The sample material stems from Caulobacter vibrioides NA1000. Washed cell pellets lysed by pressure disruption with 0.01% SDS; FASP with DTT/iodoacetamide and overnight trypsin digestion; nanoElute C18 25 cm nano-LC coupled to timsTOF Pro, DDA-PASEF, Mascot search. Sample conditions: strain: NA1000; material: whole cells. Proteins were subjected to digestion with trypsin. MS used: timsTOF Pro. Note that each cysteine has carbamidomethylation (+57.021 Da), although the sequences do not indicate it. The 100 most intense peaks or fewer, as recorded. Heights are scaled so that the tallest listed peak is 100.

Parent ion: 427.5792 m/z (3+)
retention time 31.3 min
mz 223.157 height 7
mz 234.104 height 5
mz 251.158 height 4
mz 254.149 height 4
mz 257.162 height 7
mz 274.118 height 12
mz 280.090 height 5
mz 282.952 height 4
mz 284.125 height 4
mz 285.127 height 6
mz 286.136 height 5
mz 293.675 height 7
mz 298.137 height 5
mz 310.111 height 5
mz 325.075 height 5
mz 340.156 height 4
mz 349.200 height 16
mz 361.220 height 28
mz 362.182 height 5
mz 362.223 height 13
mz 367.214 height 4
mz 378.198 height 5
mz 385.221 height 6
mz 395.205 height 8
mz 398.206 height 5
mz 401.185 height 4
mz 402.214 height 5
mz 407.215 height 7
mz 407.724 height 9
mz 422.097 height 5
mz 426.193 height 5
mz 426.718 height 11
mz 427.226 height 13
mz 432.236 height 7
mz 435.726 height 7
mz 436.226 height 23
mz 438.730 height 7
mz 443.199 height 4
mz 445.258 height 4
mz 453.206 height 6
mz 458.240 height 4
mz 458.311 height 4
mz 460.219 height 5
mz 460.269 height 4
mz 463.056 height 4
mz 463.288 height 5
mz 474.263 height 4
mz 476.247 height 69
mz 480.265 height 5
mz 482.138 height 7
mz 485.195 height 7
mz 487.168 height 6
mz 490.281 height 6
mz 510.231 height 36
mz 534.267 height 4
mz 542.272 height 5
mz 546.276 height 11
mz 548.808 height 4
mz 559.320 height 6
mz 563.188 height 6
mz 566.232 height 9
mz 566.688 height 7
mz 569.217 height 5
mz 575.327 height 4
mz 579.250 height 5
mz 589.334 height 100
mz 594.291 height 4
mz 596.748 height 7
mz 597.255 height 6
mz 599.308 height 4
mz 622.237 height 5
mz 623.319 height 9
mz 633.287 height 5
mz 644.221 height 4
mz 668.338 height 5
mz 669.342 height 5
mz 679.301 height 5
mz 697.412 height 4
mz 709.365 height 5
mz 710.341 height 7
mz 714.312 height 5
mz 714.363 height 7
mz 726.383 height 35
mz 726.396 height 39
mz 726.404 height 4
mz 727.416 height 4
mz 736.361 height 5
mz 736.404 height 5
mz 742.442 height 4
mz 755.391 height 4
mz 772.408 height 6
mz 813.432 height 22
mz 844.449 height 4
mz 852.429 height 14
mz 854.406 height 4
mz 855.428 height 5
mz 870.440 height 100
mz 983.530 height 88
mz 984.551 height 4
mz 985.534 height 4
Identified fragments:
361.220  y3
476.247  y4
589.334  y5
726.383  y6
813.432  y7
407.215  y7++
870.440  y8
435.726  y8++
983.530  y9
548.808  y10++
257.162  y2-NH3
458.240  y4-H2O
709.365  y6-NH3
398.206  y7-H2O++
852.429  y8-H2O
395.205  internal IGSH
362.223  y3 isotope
Plausible peptides:
  ALIIGSHIDSVR (fairly confident, 90%)
Chemical formula: C56H97N17O17 | Theoretical neutral mass: 1279.7248 Da | Share of listed intensity explained: 48% | Backbone bonds with an ion: 8 of 11 | Order not shown by the fragments: A1-L2, S10-R12